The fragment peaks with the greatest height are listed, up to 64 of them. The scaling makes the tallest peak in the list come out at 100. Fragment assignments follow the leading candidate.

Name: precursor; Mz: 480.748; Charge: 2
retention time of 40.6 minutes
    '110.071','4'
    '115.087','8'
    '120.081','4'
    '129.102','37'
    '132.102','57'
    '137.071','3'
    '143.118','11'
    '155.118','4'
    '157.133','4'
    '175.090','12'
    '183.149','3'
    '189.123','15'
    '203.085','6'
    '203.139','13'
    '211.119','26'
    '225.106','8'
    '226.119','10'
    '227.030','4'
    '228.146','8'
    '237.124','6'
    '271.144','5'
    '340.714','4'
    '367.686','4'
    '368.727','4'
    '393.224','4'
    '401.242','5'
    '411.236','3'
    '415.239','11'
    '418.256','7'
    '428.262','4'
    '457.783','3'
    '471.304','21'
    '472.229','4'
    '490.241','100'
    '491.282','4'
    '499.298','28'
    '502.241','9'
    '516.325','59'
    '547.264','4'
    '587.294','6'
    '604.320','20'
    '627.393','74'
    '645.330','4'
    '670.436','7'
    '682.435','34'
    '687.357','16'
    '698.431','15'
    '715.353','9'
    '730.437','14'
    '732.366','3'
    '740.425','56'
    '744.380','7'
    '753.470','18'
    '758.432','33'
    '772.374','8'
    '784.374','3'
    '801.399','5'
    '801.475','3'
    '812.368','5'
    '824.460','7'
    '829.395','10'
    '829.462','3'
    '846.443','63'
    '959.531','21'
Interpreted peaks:
m/z 132.10: y1
m/z 189.12: y2
m/z 228.15: b2
m/z 490.24: b4
m/z 587.29: b5
m/z 715.35: b6
m/z 772.37: b7
m/z 829.40: b8
m/z 211.12: b2-17
m/z 812.37: b8-17
m/z 687.36: a6
m/z 744.38: a7
m/z 801.40: a8
m/z 120.08: immonium F
Call: ARFDPQGGL
Posterior probability: 99%
Mods: none | Theoretical neutral mass: 959.4825 Da | Cleavages seen: 6 of 8 | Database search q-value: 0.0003 | Taxon: Homo sapiens | Observed mass: 959.481 Da

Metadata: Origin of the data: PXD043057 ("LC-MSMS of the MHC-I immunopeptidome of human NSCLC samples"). The sample under study is from Homo sapiens. No protease step here; the peptides were measured undigested. Instrument used: orbitrap.